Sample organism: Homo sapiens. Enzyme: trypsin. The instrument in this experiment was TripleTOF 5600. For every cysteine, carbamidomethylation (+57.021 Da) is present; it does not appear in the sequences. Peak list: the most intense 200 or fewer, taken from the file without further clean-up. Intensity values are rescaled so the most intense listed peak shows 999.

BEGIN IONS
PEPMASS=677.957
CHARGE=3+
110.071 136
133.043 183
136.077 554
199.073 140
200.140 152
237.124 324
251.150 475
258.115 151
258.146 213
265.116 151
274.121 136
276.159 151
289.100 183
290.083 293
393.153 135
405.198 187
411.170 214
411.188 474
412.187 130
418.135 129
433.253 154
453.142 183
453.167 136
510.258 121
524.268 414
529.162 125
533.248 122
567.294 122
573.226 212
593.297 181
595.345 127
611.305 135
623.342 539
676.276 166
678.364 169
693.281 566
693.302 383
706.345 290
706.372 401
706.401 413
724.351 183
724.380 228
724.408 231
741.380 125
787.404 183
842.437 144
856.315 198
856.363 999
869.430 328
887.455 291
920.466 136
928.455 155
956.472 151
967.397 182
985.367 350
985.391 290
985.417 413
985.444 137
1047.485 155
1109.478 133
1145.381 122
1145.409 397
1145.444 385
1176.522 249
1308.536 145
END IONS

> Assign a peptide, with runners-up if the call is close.
LHCIVTYCEYCQEEK
Probability correct: 0.99

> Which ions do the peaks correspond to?
imm(H) 110.071
imm(C(cam)) 133.043
imm(Y) 136.077
b2 251.150
y2-18 258.146
internal-CI 274.121
y2 276.159
internal-CQ 289.100
internal-CE 290.083
y3 405.198
b3 411.188
b4 524.268
y4 533.248
y8^2 573.226
a5 595.345
b5 623.342
y5-17 676.276
y5 693.281
b6-18 706.372
b6 724.380
y6 856.363
b7-18 869.430
b7 887.455
y7-18 967.397
y7 985.391
b8 1047.485
y8 1145.409
b9 1176.522